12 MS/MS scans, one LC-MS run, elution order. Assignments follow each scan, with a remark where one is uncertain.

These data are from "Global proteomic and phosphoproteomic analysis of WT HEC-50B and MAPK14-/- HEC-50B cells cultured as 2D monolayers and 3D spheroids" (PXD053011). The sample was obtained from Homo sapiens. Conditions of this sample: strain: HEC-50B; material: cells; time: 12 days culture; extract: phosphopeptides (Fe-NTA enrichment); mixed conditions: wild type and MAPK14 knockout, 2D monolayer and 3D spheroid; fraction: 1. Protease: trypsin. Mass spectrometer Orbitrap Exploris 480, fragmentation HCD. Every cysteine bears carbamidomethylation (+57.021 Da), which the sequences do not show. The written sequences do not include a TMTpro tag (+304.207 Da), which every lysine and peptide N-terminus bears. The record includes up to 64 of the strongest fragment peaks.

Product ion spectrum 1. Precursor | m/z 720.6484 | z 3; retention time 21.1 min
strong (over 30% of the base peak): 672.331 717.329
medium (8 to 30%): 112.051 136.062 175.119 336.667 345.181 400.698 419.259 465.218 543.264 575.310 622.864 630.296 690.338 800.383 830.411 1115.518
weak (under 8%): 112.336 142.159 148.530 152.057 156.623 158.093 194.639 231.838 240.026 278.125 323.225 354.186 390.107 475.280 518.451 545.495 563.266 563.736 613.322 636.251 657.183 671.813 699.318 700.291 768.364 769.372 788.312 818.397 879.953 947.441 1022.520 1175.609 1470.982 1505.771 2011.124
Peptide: NSS(ph)DQEGNNISSSSGHR
Match probability: 0.55
Not ruled out: NS(ph)SDQEGNNISSSSGHR, 0.45
Too few site-determining ions to place the modification firmly.
Protein's organism: Homo sapiens
Ion assignments (first sequence): 175.12 = y1, 543.26 = y5, 630.30 = y6, 717.33 = y7, 830.41 = y8, 1115.52 = y11, 419.26 = b1, 788.31 = b4, 158.09 = y1-NH3, 699.32 = y7-H2O, 575.31 = b3-H3PO4, 690.34 = b4-H3PO4, 818.40 = b5-H3PO4, 947.44 = b6-H3PO4

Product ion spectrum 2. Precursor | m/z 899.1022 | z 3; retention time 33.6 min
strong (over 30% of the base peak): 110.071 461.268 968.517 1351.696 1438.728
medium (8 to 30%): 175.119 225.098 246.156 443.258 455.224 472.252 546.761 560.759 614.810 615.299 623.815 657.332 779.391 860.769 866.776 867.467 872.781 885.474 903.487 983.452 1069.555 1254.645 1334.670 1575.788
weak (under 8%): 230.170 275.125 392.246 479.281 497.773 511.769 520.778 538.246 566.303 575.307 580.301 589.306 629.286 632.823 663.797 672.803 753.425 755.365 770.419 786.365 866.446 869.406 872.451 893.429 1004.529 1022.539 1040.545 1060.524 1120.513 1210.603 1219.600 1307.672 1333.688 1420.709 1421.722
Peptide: SS(ph)PVNNHHSPGQTPTLGQPEAR
Match probability: 0.98
Intensity explained: 74%
Ion assignments: 175.12 = y1, 246.16 = y2, 472.25 = y4, 657.33 = y6, 770.42 = y7, 968.52 = y9, 1069.56 = y10, 1254.65 = y12, 1351.70 = y13, 1438.73 = y14, 1575.79 = y15, 392.25 = b1, 755.37 = b4, 869.41 = b5, 983.45 = b6, 1120.51 = b7, 560.76 = b7(2+), 629.29 = b8(2+), 672.80 = b9(2+), 455.22 = y4-NH3, 1333.69 = y13-H2O, 1334.67 = y13-NH3, 1420.71 = y14-H2O, 779.39 = y15-H2O(2+), 1060.52 = y20-NH3(2+), 461.27 = b2-H3PO4, 885.47 = b6-H3PO4, 1022.54 = b7-H3PO4, 511.77 = b7-H3PO4(2+), 580.30 = b8-H3PO4(2+), 623.82 = b9-H3PO4(2+), 663.80 = b9-H2O(2+), 866.45 = precursor-H3PO4(3+), 893.43 = precursor-NH3(3+), 225.10 = internal-HS, 275.13 = internal-HH, 110.07 = Imm-H, 1421.72 = y14-H2O M+1

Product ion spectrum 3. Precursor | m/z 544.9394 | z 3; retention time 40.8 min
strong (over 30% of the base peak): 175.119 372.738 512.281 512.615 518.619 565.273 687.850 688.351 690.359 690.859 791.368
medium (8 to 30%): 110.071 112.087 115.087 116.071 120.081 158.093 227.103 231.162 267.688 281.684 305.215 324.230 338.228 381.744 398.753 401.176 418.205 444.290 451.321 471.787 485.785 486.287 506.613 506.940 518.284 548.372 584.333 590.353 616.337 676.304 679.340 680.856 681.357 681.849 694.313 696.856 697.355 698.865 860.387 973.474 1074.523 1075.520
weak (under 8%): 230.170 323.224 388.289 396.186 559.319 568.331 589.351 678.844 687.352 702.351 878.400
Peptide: RTLS(ph)PEFNER
Match probability: 0.99
Intensity explained: 48%
Protein's organism: Homo sapiens
Ion assignments: 175.12 = y1, 418.21 = y3, 565.27 = y4, 694.31 = y5, 791.37 = y6, 396.19 = y6(2+), 231.16 = b1(2+), 281.68 = b2(2+), 338.23 = b3(2+), 158.09 = y1-NH3, 401.18 = y3-NH3, 676.30 = y5-H2O, 860.39 = y7-H3PO4, 973.47 = y8-H3PO4, 1074.52 = y9-H3PO4, 372.74 = b4-H3PO4(2+), 485.79 = b6-H3PO4(2+), 559.32 = b7-H3PO4(2+), 616.34 = b8-H3PO4(2+), 680.86 = b9-H3PO4(2+), 512.28 = precursor-H3PO4(3+), 227.10 = internal-PE, 112.09 = Imm-R-NH3, 120.08 = Imm-F, 305.22 = cleaved tag, 486.29 = b6-H3PO4(2+) M+1, 681.36 = b9-H3PO4(2+) M+1, 1075.52 = y9-H3PO4 M+1

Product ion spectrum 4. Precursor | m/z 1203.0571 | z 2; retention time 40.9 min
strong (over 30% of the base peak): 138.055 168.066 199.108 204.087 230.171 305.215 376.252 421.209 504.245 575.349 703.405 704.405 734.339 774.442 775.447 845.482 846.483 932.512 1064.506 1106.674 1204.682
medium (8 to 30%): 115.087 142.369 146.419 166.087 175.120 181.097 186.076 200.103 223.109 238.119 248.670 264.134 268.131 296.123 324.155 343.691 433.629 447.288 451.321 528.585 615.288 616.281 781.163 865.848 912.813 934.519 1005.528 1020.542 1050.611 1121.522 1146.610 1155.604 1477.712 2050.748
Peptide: AAQQAASSSGQGQQAQT(ph)PTGF
Match probability: 0.90
Intensity explained: 38%
Protein's organism: Homo sapiens
Ion assignments: 166.09 = y1, 223.11 = y2, 324.16 = y3, 421.21 = y4, 376.25 = b1, 447.29 = b2, 575.35 = b3, 703.41 = b4, 774.44 = b5, 845.48 = b6, 932.51 = b7, 504.25 = y5-H3PO4, 305.22 = cleaved tag, 846.48 = b6 M+1

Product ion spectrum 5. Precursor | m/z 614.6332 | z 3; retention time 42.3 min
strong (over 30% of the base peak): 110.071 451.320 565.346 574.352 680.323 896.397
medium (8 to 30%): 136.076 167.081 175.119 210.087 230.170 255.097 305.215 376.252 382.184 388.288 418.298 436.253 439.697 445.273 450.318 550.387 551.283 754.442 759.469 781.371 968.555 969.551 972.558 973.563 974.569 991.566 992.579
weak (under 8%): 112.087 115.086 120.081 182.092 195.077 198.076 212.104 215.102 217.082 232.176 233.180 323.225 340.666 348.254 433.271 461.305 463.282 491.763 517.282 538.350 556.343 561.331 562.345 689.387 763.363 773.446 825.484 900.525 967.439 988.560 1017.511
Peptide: MDETDASS(ph)AVK
Match probability: 0.60
Not ruled out: MDETDAS(ph)SAVK, 0.40
Too few site-determining ions to place the modification firmly.
Protein's organism: Homo sapiens
Ion assignments (first sequence): 451.32 = y1, 550.39 = y2, 436.25 = b1, 551.28 = b2, 680.32 = b3, 781.37 = b4, 896.40 = b5, 967.44 = b6, 763.36 = b4-H2O, 305.22 = cleaved tag

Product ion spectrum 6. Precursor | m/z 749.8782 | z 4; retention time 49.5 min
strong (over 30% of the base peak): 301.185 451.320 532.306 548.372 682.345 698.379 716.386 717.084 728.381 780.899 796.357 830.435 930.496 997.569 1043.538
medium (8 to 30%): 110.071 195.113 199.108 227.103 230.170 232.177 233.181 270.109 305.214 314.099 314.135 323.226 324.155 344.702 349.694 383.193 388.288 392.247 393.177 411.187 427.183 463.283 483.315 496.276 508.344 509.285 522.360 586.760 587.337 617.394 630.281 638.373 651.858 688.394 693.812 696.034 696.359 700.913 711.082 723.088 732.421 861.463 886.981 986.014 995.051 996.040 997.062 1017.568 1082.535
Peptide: SAS(ph)PSPPESLVEEERPSGPGGGGK
Match probability: 0.99
Intensity explained: 52%
Protein's organism: Homo sapiens
Ion assignments: 451.32 = y1, 508.34 = y2, 1017.57 = y9, 509.29 = y9(2+), 587.34 = y10(2+), 651.86 = y11(2+), 716.39 = y12(2+), 780.90 = y13(2+), 830.44 = y14(2+), 886.98 = y15(2+), 930.50 = y16(2+), 1043.54 = y18(2+), 696.03 = y18(3+), 728.38 = y19(3+), 392.25 = b1, 463.28 = b2, 630.28 = b3, 986.01 = y17-H2O(2+), 532.31 = b3-H3PO4, 796.36 = b5-H2O, 195.11 = internal-PP, 199.11 = internal-PE-CO, 227.10 = internal-PE, 314.14 = internal-PES, 324.16 = internal-PPE, 411.19 = internal-SPPE, 305.21 = cleaved tag

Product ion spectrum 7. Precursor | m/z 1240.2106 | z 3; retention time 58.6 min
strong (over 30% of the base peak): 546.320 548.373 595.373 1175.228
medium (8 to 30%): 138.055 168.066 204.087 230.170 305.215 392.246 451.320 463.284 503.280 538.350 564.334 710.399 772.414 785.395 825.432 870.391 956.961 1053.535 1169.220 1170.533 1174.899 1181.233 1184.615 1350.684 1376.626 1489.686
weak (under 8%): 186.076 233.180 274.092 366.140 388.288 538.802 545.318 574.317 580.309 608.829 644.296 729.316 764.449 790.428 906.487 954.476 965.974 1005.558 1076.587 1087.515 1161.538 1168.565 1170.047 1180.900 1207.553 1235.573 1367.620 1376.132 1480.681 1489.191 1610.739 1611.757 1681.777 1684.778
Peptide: SAT(ph)PEPVTDNRDVEDMELS(ph)DVEDDGSK
Match probability: 0.99
Intensity explained: 51%
Protein's organism: Homo sapiens
Ion assignments: 451.32 = y1, 538.35 = y2, 595.37 = y3, 710.40 = y4, 825.43 = y5, 954.48 = y6, 1053.54 = y7, 1168.57 = y8, 392.25 = b1, 463.28 = b2, 644.30 = b3, 870.39 = b5, 1350.68 = y10-H3PO4, 1610.74 = y12-H3PO4, 1170.05 = y18-H3PO4(2+), 1376.13 = y22-H3PO4(2+), 1489.19 = y24-H3PO4(2+), 546.32 = b3-H3PO4, 772.41 = b5-H3PO4, 1184.62 = b9-H3PO4, 785.40 = b12-H3PO4(2+), 956.96 = b15-H3PO4(2+), 1207.55 = precursor-H3PO4(3+), 305.22 = cleaved tag, 1376.63 = y22-H3PO4(2+) M+1, 1489.69 = y24-H3PO4(2+) M+1

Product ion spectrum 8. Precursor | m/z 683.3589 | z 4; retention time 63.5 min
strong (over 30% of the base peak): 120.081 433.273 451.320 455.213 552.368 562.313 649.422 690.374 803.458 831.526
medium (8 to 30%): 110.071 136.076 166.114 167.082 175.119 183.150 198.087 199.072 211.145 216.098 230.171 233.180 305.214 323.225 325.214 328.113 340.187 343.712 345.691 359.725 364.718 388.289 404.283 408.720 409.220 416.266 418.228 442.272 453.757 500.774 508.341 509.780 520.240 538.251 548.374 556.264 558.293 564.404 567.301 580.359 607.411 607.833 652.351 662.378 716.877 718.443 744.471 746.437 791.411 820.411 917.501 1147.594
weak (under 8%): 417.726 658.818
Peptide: QEQINTEPLEDTVLS(ph)PTK
Match probability: 0.99
Intensity explained: 57%
Protein's organism: Homo sapiens
Ion assignments: 451.32 = y1, 552.37 = y2, 649.42 = y3, 325.21 = y3(2+), 433.27 = b1, 562.31 = b2, 690.37 = b3, 803.46 = b4, 917.50 = b5, 1147.59 = b7, 718.44 = y4-H3PO4, 359.73 = y4-H3PO4(2+), 831.53 = y5-H3PO4, 416.27 = y5-H3PO4(2+), 662.38 = a3, 183.15 = internal-PL-CO, 198.09 = internal-NT-H2O, 211.15 = internal-PL, 216.10 = internal-NT, 340.19 = internal-EPL, 455.21 = internal-PLED, 556.26 = internal-PLEDT, 305.21 = cleaved tag

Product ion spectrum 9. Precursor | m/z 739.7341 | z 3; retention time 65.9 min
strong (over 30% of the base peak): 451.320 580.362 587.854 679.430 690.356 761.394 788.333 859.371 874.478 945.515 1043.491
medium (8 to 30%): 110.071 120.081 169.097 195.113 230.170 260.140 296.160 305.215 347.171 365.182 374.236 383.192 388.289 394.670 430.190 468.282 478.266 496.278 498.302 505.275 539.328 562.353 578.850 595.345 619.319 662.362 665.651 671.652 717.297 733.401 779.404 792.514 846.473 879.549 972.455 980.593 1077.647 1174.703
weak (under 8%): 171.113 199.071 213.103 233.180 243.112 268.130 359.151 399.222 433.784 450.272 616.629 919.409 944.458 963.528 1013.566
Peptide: S(ph)MGGAAIAPPTSLVEK
Match probability: 0.99
Intensity explained: 75%
Protein's organism: Homo sapiens
Ion assignments: 451.32 = y1, 580.36 = y2, 679.43 = y3, 792.51 = y4, 879.55 = y5, 980.59 = y6, 1077.65 = y7, 539.33 = y7(2+), 1174.70 = y8, 587.85 = y8(2+), 717.30 = b4, 788.33 = b5, 859.37 = b6, 972.46 = b7, 1043.49 = b8, 562.35 = y2-H2O, 578.85 = y8-H2O(2+), 505.28 = b2-H3PO4, 619.32 = b4-H3PO4, 690.36 = b5-H3PO4, 761.39 = b6-H3PO4, 874.48 = b7-H3PO4, 945.52 = b8-H3PO4, 944.46 = a7, 169.10 = internal-AP, 195.11 = internal-PP, 296.16 = internal-PPT, 383.19 = internal-PPTS, 399.22 = internal-PTSL, 496.28 = internal-PPTSL, 595.35 = internal-PPTSLV, 305.22 = cleaved tag

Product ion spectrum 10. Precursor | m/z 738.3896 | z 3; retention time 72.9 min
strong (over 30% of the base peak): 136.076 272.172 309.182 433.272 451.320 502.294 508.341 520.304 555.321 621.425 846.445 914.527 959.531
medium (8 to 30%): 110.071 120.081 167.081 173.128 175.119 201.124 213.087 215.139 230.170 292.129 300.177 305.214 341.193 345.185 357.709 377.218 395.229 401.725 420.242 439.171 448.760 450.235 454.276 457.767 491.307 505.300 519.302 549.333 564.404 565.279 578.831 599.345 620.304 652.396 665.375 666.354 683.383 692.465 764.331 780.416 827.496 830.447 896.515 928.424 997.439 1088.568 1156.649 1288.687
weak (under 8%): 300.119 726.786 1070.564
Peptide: QSPPLSLEIYQTLS(ph)PR
Match probability: 0.99
Intensity explained: 54%
Protein's organism: Homo sapiens
Ion assignments: 175.12 = y1, 272.17 = y2, 439.17 = y3, 433.27 = b1, 520.30 = b2, 827.50 = b5, 914.53 = b6, 1156.65 = b8, 341.19 = y3-H3PO4, 454.28 = y4-H3PO4, 555.32 = y5-H3PO4, 683.38 = y6-H3PO4, 764.33 = y6-NH3, 846.45 = y7-H3PO4, 959.53 = y8-H3PO4, 1088.57 = y9-H3PO4, 1288.69 = y11-H3PO4, 502.29 = b2-H2O, 599.35 = b3-H2O, 896.52 = b6-H2O, 173.13 = internal-LS-CO, 201.12 = internal-LS, 215.14 = internal-TL, 292.13 = internal-YQ, 395.23 = internal-SPPL, 136.08 = Imm-Y, 305.21 = cleaved tag

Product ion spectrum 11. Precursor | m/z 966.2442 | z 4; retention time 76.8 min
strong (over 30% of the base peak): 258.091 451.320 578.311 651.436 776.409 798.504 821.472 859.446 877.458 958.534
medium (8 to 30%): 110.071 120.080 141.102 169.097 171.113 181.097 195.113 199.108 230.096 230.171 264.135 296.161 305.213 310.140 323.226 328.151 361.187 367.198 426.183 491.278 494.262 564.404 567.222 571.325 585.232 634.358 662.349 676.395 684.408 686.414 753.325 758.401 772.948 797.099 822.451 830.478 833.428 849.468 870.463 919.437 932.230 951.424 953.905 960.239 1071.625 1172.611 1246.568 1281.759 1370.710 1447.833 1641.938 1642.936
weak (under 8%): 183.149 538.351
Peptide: GESPTTPPTPTPAPCPTEPPPS(ph)PLICFSLK
Match probability: 0.90
Intensity explained: 74%
Protein's organism: Homo sapiens
Ion assignments: 451.32 = y1, 564.40 = y2, 651.44 = y3, 798.50 = y4, 958.53 = y5, 1071.63 = y6, 1281.76 = y8, 870.46 = y12(2+), 491.28 = b2, 578.31 = b3, 776.41 = b5, 877.46 = b6, 1172.61 = b9, 1370.71 = b11, 1447.83 = y10-H3PO4, 772.95 = y11-H3PO4(2+), 1641.94 = y12-H3PO4, 821.47 = y12-H3PO4(2+), 758.40 = b5-H2O, 859.45 = b6-H2O, 849.47 = a6, 141.10 = internal-PA-CO, 169.10 = internal-PA, 171.11 = internal-PT-CO, 181.10 = internal-PT-H2O, 195.11 = internal-PP, 199.11 = internal-PT, 230.10 = internal-PC-CO, 258.09 = internal-PC, 296.16 = internal-TPP, 310.14 = internal-PTE-H2O, 328.15 = internal-PTE, 367.20 = internal-PTPA, 426.18 = internal-PAPC, 494.26 = internal-PTTPP, 585.23 = internal-PCPTE, 120.08 = Imm-F, 305.21 = cleaved tag, 1642.94 = y12-H3PO4 M+1

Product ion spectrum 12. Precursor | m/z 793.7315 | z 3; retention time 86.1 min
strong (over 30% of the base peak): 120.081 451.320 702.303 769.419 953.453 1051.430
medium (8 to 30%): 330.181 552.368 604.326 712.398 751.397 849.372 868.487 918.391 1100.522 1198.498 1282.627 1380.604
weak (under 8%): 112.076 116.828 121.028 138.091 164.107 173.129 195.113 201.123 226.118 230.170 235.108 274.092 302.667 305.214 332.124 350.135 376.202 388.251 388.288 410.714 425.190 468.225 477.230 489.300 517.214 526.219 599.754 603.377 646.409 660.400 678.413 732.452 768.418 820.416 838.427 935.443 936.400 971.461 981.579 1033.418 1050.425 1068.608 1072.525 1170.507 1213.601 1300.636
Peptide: T(ph)TDFSDFLSIVGCTK
Match probability: 0.85
Not ruled out: TT(ph)DFSDFLSIVGCTK, 0.15
Too few site-determining ions to place the modification firmly.
Intensity explained: 80%
Protein's organism: Homo sapiens
Ion assignments (first sequence): 451.32 = y1, 552.37 = y2, 712.40 = y3, 769.42 = y4, 868.49 = y5, 981.58 = y6, 1068.61 = y7, 702.30 = b3, 849.37 = b4, 936.40 = b5, 1051.43 = b6, 1198.50 = b7, 489.30 = b2-H3PO4, 604.33 = b3-H3PO4, 751.40 = b4-H3PO4, 838.43 = b5-H3PO4, 918.39 = b5-H2O, 953.45 = b6-H3PO4, 1033.42 = b6-H2O, 1100.52 = b7-H3PO4, 1213.60 = b8-H3PO4, 1300.64 = b9-H3PO4, 1380.60 = b9-H2O, 1170.51 = a7, 173.13 = internal-LS-CO, 201.12 = internal-LS, 235.11 = internal-FS, 332.12 = internal-DFS-H2O, 350.14 = internal-DFS, 120.08 = Imm-F, 305.21 = cleaved tag